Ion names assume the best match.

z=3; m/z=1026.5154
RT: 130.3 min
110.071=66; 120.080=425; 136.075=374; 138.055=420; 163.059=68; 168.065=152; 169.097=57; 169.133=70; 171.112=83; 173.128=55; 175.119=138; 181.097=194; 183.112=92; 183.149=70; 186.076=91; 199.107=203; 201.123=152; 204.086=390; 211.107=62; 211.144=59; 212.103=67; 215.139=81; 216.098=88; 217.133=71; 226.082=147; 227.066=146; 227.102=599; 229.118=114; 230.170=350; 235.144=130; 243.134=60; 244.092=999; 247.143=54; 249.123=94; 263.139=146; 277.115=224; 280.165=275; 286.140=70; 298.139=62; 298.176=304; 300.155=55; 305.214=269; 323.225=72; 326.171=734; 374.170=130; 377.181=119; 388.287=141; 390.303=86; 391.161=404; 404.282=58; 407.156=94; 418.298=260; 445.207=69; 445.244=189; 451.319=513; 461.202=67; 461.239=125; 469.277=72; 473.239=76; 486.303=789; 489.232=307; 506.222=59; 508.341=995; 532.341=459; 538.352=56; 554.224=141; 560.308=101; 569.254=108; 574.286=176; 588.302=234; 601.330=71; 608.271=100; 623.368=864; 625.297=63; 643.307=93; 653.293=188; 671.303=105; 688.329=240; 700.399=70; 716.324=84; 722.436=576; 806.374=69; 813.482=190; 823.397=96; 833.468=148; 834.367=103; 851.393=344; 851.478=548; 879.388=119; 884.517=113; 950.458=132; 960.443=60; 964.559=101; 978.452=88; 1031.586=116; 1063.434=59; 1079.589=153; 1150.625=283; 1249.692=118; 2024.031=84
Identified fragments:
  451.319 y1+
  508.341 y2+
  623.368 y3+
  722.436 y4+
  851.478 y5+
  964.559 y6+
  1079.589 y7+
  1150.625 y8+
  1249.692 y9+
  244.092 b2+
  391.161 b3+
  716.324 b6+
  879.388 b7+
  978.452 b8+
  833.468 y5-H2O+
  226.082 b2-H2O+
  227.066 b2-NH3+
  960.443 b8-H2O+
  216.098 a2+
  688.329 a6+
  851.393 a7+
  950.458 a8+
  280.165 internal VPT-H2O
  286.140 internal VAD
  298.176 internal VPT
  300.155 internal ADI
  326.171 internal PEV
  374.170 internal FPE
  377.181 internal NYV
  407.156 internal ENY
  445.244 internal PTVF
  461.239 internal YVPT
  473.239 internal FPEV
  489.232 internal PEVY
  506.222 internal ENYV
  554.224 internal FENY
  574.286 internal PTVFE
  588.302 internal PEVYV
  120.080 imm F
  136.075 imm Y
  305.214 intact tag
Leading candidate: DQFPEVYVPTVFENYVADIEVDGK(tmtpro) [confident]
Modifications: a TMTpro tag on K24
Monoisotopic mass: 3076.5242 Da
Error: +0.1 ppm
Intensity explained: 58%
Backbone bonds with an ion: 14 of 23
Order not fixed by the main ion series: D1-Q2, P4-V6, P9-Y15

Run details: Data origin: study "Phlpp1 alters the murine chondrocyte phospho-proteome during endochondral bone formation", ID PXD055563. The sample was sourced from Mus musculus. Sample conditions: material: chondrocytes; extract: total protein (unenriched); fraction: 06. The proteins underwent trypsin digestion. Mass spectrometer used: Orbitrap Fusion Lumos.